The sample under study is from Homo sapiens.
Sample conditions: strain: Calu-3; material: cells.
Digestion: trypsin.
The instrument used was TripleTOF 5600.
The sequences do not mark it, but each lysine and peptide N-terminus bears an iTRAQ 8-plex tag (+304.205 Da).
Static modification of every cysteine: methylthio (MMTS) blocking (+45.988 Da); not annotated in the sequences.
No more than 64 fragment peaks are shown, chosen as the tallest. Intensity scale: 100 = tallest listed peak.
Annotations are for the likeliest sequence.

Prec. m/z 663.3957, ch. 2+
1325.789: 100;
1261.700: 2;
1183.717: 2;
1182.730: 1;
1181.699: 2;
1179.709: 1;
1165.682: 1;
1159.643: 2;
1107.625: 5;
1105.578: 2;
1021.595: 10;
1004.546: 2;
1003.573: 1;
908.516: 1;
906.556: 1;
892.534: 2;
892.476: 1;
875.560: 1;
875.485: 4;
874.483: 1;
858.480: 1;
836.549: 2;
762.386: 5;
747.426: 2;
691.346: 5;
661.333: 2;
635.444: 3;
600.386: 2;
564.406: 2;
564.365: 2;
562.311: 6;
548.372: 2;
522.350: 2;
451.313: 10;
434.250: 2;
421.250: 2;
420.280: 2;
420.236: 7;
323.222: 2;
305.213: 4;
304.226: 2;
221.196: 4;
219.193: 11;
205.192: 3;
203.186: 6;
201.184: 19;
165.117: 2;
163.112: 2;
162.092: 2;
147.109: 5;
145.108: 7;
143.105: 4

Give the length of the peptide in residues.
Peptide length = 7 residues.

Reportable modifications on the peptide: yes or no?
No, none.

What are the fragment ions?
intact tag (305.213) | b1 (420.236) | y1 (451.313) | b3 (562.311) | y2 (564.406) | y3 (635.444) | b4 (691.346) | b5 (762.386) | b6 (875.485) | y6 (906.556) | parent (1325.789)

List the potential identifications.
DAAEAIK (confidence 0.98)

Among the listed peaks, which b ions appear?
b1, b3, b4, b5 and b6.

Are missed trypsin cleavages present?
No.

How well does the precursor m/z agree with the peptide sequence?
By calculation the m/z is 663.3979, which means an error of -3.3 ppm.